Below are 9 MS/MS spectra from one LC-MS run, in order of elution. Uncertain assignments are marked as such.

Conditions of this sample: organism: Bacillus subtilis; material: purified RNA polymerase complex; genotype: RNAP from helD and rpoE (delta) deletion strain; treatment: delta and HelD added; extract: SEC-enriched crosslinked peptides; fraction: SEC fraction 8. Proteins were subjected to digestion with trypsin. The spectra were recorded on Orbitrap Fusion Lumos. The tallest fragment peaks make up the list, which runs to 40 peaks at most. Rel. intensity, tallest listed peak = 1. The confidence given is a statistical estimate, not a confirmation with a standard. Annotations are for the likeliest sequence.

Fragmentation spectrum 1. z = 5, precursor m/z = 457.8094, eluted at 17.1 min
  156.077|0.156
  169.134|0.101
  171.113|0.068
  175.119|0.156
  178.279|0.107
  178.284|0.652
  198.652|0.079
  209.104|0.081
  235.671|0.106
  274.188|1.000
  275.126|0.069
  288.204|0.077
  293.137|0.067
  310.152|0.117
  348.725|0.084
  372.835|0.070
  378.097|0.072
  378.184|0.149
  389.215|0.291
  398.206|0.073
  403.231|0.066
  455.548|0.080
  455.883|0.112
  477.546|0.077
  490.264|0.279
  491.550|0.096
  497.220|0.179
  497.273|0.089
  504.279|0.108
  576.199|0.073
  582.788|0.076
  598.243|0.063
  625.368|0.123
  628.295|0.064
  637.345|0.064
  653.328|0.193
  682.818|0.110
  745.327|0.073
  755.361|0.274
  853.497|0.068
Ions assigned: no assignments
Possible sequences: unknown

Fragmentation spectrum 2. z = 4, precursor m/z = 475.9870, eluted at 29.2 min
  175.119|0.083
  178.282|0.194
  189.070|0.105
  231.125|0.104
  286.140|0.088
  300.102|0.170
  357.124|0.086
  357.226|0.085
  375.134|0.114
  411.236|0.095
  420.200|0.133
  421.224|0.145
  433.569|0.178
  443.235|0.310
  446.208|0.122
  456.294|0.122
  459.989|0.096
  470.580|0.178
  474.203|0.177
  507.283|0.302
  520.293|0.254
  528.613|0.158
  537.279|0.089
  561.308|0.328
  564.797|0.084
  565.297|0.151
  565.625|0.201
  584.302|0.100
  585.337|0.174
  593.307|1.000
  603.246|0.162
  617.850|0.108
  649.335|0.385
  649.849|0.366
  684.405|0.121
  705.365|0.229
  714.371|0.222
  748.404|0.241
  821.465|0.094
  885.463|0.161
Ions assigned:
175.119,y_1
421.224,y_3
520.293,y_4
649.335,y_5
748.404,y_6
885.463,y_7
443.235,y_7^2
507.283,y_8^2
564.797,y_9^2
357.226,y_3-CH4SO
456.294,y_4-CH4SO
585.337,y_5-CH4SO
684.405,y_6-CH4SO
821.465,y_7-CH4SO
411.236,y_7-CH4SO^2
300.102,b_3-NH3
459.989,precursor-CH4SO^4
286.140,internal GVE
Possible sequences:
1. MQGVEIDDKHVEVM(ox)VR: 99%

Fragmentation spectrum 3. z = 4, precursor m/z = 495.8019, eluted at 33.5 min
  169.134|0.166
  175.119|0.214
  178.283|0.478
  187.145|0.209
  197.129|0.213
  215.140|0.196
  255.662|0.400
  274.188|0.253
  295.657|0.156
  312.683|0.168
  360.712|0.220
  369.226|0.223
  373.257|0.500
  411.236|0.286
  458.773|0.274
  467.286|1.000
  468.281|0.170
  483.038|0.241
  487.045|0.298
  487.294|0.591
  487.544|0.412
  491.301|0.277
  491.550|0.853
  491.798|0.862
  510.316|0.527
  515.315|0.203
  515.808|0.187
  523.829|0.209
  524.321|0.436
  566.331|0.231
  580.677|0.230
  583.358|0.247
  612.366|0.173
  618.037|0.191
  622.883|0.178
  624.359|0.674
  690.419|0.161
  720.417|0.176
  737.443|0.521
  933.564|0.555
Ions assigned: no assignments
Possible sequences: unknown

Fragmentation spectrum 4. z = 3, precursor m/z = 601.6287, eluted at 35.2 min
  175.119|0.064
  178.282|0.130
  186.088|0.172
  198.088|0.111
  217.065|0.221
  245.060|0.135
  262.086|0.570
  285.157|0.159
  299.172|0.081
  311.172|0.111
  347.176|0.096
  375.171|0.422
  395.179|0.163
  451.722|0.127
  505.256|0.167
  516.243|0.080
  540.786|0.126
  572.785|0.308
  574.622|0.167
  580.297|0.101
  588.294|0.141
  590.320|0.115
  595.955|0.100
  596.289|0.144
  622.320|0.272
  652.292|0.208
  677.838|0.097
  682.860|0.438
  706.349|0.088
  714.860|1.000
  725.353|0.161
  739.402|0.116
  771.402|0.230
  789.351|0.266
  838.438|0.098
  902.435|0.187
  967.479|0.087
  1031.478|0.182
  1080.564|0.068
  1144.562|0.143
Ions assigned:
175.119,y_1
505.256,y_5
652.292,y_6
789.351,y_7
395.179,y_7^2
902.435,y_8
451.722,y_8^2
1031.478,y_9
516.243,y_9^2
1144.562,y_10
572.785,y_10^2
622.320,y_11^2
714.860,y_13^2
771.402,y_14^2
262.086,b_2
375.171,b_3
588.294,y_6-CH4SO
725.353,y_7-CH4SO
838.438,y_8-CH4SO
967.479,y_9-CH4SO
1080.564,y_10-CH4SO
540.786,y_10-CH4SO^2
590.320,y_11-CH4SO^2
677.838,y_12-NH3^2
682.860,y_13-CH4SO^2
706.349,y_13-NH3^2
739.402,y_14-CH4SO^2
198.088,b_2-CH4SO
245.060,b_2-NH3
311.172,b_3-CH4SO
347.176,a_3
580.297,precursor-CH4SO^3
595.955,precursor-NH3^3
186.088,internal GQ
285.157,internal NIG
299.172,internal IGQ
596.289,precursor-NH3^3+i
Possible sequences:
1. M(ox)NIGQVLELHM(ox)GMAAR: 95%

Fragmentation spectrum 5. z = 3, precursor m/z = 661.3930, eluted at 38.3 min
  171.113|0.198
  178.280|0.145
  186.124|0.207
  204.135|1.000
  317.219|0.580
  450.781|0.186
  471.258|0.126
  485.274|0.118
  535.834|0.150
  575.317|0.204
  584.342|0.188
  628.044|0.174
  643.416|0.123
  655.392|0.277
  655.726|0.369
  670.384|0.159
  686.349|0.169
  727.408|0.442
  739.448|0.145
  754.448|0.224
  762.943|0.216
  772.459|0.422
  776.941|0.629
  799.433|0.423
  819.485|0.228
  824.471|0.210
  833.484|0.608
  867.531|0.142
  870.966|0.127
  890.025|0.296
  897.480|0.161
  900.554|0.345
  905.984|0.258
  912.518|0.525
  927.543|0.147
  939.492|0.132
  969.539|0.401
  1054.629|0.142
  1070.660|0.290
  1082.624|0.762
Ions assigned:
317.219,y_3
900.554,y_9
450.781,y_9^2
969.539,b_9
485.274,b_9^2
1082.624,b_10
727.408,b_14^2
776.941,b_15^2
833.484,b_16^2
824.471,b_16-H2O^2
1054.629,a_10
655.392,precursor-H2O^3
655.726,precursor-NH3^3
171.113,internal IG
186.124,internal GK
Possible sequences:
1. ANLNLDSLKLADGKVIGLK: 75%
2. ANLNLDSLKLADGKVILGK: 15%
Two adjacent residues could be the other way round.

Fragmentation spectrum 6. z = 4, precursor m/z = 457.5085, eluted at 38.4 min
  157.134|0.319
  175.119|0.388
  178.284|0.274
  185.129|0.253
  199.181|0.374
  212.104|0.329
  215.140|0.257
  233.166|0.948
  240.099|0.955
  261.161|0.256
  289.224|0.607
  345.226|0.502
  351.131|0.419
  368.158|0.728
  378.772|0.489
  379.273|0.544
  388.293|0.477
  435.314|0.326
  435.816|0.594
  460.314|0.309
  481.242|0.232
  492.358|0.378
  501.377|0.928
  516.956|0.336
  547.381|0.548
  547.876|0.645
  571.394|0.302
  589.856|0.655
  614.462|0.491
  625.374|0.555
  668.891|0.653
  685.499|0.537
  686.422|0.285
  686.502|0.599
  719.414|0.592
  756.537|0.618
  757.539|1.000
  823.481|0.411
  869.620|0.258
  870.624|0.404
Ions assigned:
175.119,y_1
345.226,y_3
571.394,y_5
686.422,y_6
823.481,y_7
589.856,y_11^2
625.374,y_12^2
668.891,y_13^2
719.414,y_14^2
261.161,b_2
233.166,a_2
Possible sequences:
1. FLETSAGGLKHDIIGLR: 99%

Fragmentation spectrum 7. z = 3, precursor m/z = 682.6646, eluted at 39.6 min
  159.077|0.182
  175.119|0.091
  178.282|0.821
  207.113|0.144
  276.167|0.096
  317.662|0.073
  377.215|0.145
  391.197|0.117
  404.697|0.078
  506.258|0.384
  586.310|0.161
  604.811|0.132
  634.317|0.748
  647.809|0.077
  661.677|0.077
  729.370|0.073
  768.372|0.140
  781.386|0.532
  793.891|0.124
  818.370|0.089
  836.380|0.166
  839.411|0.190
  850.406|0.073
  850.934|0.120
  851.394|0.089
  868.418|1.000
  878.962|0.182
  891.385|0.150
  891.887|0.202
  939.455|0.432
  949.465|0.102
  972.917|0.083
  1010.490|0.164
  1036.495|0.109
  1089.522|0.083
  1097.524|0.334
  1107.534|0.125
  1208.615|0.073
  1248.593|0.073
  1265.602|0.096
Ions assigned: no assignments
Possible sequences: not identified

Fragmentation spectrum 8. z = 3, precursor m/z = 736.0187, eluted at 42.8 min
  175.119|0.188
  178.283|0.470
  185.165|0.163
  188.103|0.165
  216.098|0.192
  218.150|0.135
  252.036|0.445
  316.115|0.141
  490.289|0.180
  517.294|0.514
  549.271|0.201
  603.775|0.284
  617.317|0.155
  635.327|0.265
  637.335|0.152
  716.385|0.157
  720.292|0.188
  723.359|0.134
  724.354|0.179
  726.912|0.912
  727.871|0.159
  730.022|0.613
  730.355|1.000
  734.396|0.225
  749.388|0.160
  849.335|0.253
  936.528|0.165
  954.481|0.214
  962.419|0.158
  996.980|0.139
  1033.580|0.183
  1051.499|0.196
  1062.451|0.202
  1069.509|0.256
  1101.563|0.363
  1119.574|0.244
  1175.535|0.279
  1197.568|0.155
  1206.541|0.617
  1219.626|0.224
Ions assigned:
175.119,y_1
720.292,y_6
849.335,y_7
962.419,y_8
730.022,precursor-H2O^3
730.355,precursor-NH3^3
Possible sequences:
1. (pyro)-QVVSAATAC(cam)ILFLENDDSNR: 60%
2. anything else: 40%

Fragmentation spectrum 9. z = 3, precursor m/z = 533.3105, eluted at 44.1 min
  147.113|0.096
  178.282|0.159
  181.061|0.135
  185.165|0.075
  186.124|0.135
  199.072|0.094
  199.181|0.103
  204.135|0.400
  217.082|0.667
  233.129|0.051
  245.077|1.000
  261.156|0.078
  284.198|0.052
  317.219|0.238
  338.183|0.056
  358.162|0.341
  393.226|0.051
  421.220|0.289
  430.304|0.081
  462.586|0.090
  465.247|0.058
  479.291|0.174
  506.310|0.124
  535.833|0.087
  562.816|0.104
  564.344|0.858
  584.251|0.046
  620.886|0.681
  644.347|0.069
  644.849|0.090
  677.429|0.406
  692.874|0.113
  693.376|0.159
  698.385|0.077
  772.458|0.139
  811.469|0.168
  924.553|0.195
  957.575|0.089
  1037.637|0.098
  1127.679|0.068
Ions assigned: no assignments
Possible sequences: none found